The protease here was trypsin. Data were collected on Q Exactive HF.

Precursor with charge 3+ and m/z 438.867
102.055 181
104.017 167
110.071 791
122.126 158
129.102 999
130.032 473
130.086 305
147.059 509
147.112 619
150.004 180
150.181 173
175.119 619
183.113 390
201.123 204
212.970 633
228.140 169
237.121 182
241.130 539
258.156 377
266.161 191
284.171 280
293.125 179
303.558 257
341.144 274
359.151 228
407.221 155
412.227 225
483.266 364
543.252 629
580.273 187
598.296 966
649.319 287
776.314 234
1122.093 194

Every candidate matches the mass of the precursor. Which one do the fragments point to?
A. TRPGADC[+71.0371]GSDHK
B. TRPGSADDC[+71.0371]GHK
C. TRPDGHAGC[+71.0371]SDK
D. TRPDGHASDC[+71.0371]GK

Option: A; peptide: TRPGADC[+71.0371]GSDHK. Matching the b and y ions to the spectrum gives 8 for A, 4 for B, 2 for C and 2 for D.

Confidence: very high, 99%
Marked peaks:
110.07	imm(H)
129.10	y1-H2O
130.09	y1-NH3
147.11	y1
241.13	b2-NH3
258.16	b2
266.16	y2-H2O
284.17	y2
341.14	int PGAD
359.15	y6++
412.23	b4
483.27	b5
543.25	y5
598.30	b6